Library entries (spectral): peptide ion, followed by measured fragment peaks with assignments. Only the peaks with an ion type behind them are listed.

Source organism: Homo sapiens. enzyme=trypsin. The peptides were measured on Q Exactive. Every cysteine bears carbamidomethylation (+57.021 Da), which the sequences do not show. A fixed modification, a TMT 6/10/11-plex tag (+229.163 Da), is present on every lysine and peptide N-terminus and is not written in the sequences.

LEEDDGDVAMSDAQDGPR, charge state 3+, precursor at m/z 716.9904
158.09	8	y1-NH3
175.12	30	y1
230.17	34	whole tag
255.14	4	y2-NH3
272.17	6	y2
312.17	5	y3-NH3
315.13	8	int DAQ
315.26	5	a1
329.19	74	y3
343.25	12	b1
444.22	11	y4
472.30	15	b2
572.28	5	y5
573.34	4	a3
601.34	15	b3
643.31	12	y6
758.34	8	y7
831.39	18	b5
845.37	13	y8
888.41	6	b6
976.41	8	y9
1003.44	100	b7
1047.45	7	y10
1173.54	5	b9
P(correct): 99%

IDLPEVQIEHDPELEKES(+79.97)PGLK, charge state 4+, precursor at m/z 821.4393
110.07	58	imm. H
230.17	87	whole tag
268.16	7	int PGL
315.26	11	a1
326.17	7	int DLP
343.25	16	b1
364.12	7	int EHD-H2O
376.27	43	y1
382.14	7	int EHD
430.29	7	a2
454.23	11	int PEVQ
458.28	82	b2
489.36	11	y2
495.22	6	int IEHD
543.37	5	a3
546.38	7	y3
571.36	67	b3
599.88	8	y7-H3PO4++
643.43	67	y4
664.40	6	y8-H3PO4++
712.45	7	y5-H3PO4
720.94	8	y9-H3PO4++
759.90	10	b11++
769.46	11	a5
797.46	100	b5
833.99	56	y11-H3PO4++
864.43	5	b13-NH3++
868.53	8	a6
882.99	8	y11++
891.51	6	y12-H3PO4++
896.53	35	b6
922.44	23	y6-NH3
955.53	6	int PELEKE
960.03	5	y13-H3PO4++
960.53	7	y13-H3PO4++ M+1
1024.58	44	b7
1137.67	8	b8
1266.71	12	b9
P(correct): 99%